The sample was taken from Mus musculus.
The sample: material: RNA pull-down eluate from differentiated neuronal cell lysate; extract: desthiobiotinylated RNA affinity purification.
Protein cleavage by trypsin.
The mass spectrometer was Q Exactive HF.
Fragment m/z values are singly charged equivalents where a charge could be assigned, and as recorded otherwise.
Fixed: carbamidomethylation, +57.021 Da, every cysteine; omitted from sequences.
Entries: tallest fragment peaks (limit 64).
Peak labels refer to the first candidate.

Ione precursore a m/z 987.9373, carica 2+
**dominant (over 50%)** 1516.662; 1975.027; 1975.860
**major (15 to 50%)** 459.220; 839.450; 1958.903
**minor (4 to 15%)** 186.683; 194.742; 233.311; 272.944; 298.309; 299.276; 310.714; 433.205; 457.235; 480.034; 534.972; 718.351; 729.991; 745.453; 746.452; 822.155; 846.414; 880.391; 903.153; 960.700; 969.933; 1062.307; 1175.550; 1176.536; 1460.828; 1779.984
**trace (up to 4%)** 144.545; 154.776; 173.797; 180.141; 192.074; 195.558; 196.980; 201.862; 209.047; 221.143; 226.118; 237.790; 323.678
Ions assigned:
y6: 718.351
y7: 846.414
y10: 1175.550
y13: 1516.662
y15(2+): 880.391
b4: 459.220
Best hit: SQKDPEDAEEQPMEVSR (probable)
Modified residues: none
Theoretical neutral mass: 1973.8636 Da
Error: -1.8 ppm
Share of listed intensity explained: 30%
Protein match: Condensin-2 complex subunit H2 (Ncaph2, Q8BSP2)
Position in protein: 216-232
Organism: Mus musculus
Order taken from the database: S1-Q2, K3-D4, P5-D7, A8-E10, P12-R17